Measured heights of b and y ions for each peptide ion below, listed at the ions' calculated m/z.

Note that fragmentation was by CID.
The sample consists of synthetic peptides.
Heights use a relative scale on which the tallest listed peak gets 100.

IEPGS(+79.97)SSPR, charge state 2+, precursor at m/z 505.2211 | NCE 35
243.134 (13.0) "b2"; 335.631 (7.0) "y6^2";
384.158 (100.0) "y7^2"; 767.308 (29.0) "y7"

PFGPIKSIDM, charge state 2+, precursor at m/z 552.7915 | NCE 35
245.128 (32.0) "b2"; 265.085 (19.0) "y2";
297.152 (1.0) "y5^2"; 302.150 (14.0) "b3";
364.211 (3.0) "b7^2"; 378.169 (4.0) "y3";
399.203 (2.0) "b4"; 402.220 (3.0) "y7^2";
420.753 (8.0) "b8^2"; 430.731 (3.0) "y8^2";
465.201 (8.0) "y4"; 478.266 (100.0) "b9^2";
504.265 (12.0) "y9^2"; 512.287 (25.0) "b5";
593.296 (12.0) "y5"; 640.382 (14.0) "b6";
706.380 (2.0) "y6"; 727.414 (4.0) "b7";
803.433 (19.0) "y7"; 840.498 (31.0) "b8";
860.455 (99.0) "y8"; 955.525 (25.0) "b9";
1007.523 (12.0) "y9"

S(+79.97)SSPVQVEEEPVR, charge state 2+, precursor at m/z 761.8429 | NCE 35
255.038 (2.0) "b2"; 274.187 (4.0) "y2";
342.070 (7.0) "b3"; 371.240 (100.0) "y3";
379.688 (2.0) "y6^2"; 429.222 (4.0) "y7^2";
439.122 (3.0) "b4"; 493.251 (4.0) "y8^2";
500.283 (64.0) "y4"; 538.191 (7.0) "b5";
542.785 (9.0) "y9^2"; 591.312 (82.0) "y10^2";
629.325 (56.0) "y5"; 634.828 (37.0) "y11^2";
666.249 (6.0) "b6"; 678.344 (4.0) "y12^2";
857.436 (52.0) "y7"; 894.360 (3.0) "b8";
985.495 (50.0) "y8"; 1023.403 (12.0) "b9";
1084.563 (4.0) "y9"; 1152.446 (7.0) "b10";
1181.616 (22.0) "y10"; 1348.567 (7.0) "b12"